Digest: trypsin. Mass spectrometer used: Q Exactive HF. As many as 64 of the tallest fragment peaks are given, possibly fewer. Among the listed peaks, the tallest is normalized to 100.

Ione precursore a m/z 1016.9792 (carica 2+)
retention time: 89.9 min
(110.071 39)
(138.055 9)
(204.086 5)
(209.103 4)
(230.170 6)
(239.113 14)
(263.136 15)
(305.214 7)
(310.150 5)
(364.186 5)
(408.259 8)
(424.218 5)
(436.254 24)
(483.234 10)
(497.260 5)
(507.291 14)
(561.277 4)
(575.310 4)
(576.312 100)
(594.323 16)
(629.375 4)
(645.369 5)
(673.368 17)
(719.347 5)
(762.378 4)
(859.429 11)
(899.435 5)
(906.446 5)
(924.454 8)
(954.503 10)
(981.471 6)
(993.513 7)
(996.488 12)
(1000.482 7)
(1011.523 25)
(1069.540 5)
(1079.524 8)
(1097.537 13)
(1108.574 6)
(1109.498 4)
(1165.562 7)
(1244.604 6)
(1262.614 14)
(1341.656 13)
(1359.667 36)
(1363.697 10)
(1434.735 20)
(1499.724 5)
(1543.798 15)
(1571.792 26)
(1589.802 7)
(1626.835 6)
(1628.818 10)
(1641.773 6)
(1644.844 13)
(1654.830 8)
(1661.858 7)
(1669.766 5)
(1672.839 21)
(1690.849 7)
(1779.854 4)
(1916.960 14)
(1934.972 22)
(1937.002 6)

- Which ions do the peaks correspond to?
  263.136 y2, 364.186 y3, 924.454 y9, 981.471 y10, 1165.562 y12, 1262.614 y13, 1359.667 y14, 436.254 b1, 507.291 b2, 1109.498 b8, 1669.766 b14, 483.234 y4-H2O, 906.446 y9-H2O, 1244.604 y13-H2O, 1341.656 y14-H2O, 1499.724 y16-H3PO4, 576.312 b3-H3PO4, 673.368 b4-H3PO4, 954.503 b7-H3PO4, 1011.523 b8-H3PO4, 1108.574 b9-H3PO4, 1363.697 b12-H3PO4, 1434.735 b13-H3PO4, 1571.792 b14-H3PO4, 1672.839 b15-H3PO4, 408.259 a1, 1641.773 a14, 209.103 internal AH, 239.113 internal HT, 310.150 internal AHT, 424.218 internal PPSAA, 561.277 internal PPSAAH, 110.071 imm(H), 305.214 intact tag

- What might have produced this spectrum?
  [TMTpro]-MAS[Phospho]PPPSGPPSAAHTPF
Assignment confidence: good, 90%
Runners-up: [TMTpro]-MASPPPS[Phospho]GPPSAAHTPF - speculative, 5%
Same sequence; the site is what is uncertain.

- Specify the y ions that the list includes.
  y2, y3, y9, y10, y12, y13 and y14.

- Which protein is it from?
  Microtubule-associated protein 1A (Map1a, P34926), residues 988 to 1004 (not unique: other genes encoding it, 2).